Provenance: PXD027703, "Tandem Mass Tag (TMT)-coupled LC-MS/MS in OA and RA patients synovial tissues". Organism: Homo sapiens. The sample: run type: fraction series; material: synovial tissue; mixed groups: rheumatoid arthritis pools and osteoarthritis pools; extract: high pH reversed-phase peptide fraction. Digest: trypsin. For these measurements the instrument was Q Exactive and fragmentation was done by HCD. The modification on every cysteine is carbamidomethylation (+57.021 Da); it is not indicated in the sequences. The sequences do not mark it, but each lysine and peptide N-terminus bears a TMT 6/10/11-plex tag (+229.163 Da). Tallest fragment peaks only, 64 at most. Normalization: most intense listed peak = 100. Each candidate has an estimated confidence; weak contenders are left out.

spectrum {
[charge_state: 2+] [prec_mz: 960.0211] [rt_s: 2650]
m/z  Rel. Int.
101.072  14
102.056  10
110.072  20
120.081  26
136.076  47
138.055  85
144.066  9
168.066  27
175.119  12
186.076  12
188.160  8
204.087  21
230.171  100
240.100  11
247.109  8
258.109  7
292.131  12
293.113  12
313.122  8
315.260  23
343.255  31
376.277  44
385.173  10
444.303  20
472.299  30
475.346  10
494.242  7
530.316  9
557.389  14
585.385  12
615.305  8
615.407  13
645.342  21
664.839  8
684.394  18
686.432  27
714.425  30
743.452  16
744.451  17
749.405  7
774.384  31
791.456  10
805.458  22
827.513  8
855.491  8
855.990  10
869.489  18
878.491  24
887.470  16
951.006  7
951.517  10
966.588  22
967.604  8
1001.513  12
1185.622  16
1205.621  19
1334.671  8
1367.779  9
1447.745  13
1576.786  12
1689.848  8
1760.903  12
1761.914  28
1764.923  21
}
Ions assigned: 101.072 (immonium Q), 102.056 (immonium E), 136.076 (immonium Y), 230.171 (intact tag), 292.131 (y2-H2O), 293.113 (y2-NH3), 315.260 (a1), 343.255 (b1), 385.173 (PTGE internal), 444.303 (a2), 472.299 (b2), 557.389 (a3), 585.385 (b3), 684.394 (b10++), 686.432 (a4), 714.425 (b4), 805.458 (b12++), 827.513 (b5), 869.489 (b13++), 951.006 (prec-H2O++), 951.517 (prec-NH3++), 966.588 (b6-NH3), 1205.621 (y10), 1334.671 (y11), 1367.779 (b10), 1447.745 (y12), 1576.786 (y13)
Sequences that fit:
1) LELELRPTGEIEQY: near certain
Modified residues: only the fixed ones
Monoisotopic mass: 1918.0250 Da
Share of listed intensity explained: 47%
Cleavages seen: 8 of 13
Organism: Homo sapiens
Residues the ladder does not order: R6-E10, I11-E12